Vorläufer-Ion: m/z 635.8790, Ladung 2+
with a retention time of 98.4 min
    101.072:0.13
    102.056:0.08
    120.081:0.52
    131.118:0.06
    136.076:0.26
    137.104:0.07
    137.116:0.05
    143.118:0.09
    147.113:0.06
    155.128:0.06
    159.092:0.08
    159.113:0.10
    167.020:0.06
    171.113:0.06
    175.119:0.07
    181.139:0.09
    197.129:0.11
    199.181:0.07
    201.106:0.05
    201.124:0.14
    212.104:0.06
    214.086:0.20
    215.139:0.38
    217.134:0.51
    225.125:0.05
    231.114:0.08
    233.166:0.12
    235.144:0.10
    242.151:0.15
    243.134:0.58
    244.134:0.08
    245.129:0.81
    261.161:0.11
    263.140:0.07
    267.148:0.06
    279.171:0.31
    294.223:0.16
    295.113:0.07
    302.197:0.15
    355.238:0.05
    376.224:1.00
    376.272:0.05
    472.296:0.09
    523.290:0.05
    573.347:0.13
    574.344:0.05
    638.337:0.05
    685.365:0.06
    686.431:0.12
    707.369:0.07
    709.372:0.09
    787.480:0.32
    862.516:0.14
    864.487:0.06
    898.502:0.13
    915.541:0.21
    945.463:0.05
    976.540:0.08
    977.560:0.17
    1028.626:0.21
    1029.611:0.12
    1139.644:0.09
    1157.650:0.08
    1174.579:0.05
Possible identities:
1. IEIQTLTGLFK[+8.0142] (confidence 99%)
Modified residues: a heavy SILAC label on K11
Calculated monoisotopic mass: 1269.7424 Da
Mass error: +0.8 ppm
Backbone bonds with an ion: 9 of 10
Organism: Homo sapiens
Neutral mass: 1269.743 Da
Residues the ladder does not order: G8-L9
Peak labels: immonium Q = 101.072, immonium E = 102.056, immonium F = 120.081, y1-H2O = 137.116, y1 = 155.128, a2 = 215.139, b2-H2O = 225.125, b2 = 243.134, y2 = 302.197, y4 = 472.296, y5 = 573.347, y6 = 686.431, y7 = 787.480, y8-NH3 = 898.502, y8 = 915.541, y9 = 1028.626, y10-H2O = 1139.644, y10 = 1157.650

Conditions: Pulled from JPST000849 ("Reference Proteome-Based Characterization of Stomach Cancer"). Organism: Homo sapiens. Sample conditions: strain: SNU-1; material: cells; health: stomach cancer; fraction: fraction 7. Enzyme used for proteolysis: trypsin. Acquisition: HCD on Q Exactive.